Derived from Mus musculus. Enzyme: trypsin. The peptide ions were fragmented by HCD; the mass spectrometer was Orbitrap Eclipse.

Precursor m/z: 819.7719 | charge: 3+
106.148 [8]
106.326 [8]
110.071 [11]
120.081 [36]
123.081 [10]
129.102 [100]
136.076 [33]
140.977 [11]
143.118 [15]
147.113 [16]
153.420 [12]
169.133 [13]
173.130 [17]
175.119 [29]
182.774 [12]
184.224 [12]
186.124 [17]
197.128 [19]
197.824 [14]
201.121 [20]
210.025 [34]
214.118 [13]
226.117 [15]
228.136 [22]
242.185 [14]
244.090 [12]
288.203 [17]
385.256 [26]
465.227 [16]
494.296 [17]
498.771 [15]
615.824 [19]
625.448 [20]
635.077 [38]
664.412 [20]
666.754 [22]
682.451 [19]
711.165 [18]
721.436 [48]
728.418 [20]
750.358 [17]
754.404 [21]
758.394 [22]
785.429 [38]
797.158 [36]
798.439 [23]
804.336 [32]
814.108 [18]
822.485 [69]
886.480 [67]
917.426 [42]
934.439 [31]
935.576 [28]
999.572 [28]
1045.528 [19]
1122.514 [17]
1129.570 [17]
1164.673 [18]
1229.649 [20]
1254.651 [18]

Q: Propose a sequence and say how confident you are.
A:
1. KGDSSAEELKLATQLTGPVM[+15.9949]PIR | very strong

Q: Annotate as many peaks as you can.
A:
y8-CH4SO+	822.485
y8+	886.480
y7-CH4SO+	721.436
b9+	917.426
y7+	785.429
b8+	804.336
y1+	175.119
y9+	999.572
y3+	385.256
parent-CH4SO+++	798.439
y6-CH4SO+	664.412
b12+	1229.649
y6+	728.418
b10+	1045.528
parent-NH3+++	814.108
y11-CH4SO+	1164.673
b2+	186.124
y2+	288.203

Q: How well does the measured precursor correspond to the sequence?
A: Expected m/z 819.7721; deviation -0.2 ppm.

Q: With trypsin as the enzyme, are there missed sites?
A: Cleavage was missed after K1 and K10, for a total of 2.

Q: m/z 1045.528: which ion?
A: m/z 1045.528 is labelled b10+, which refers to the first 10 residues (KGDSSAEELK), charge 1+.

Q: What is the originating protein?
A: Large ribosomal subunit protein eL13 (Rpl13, P47963), residues 136 to 158.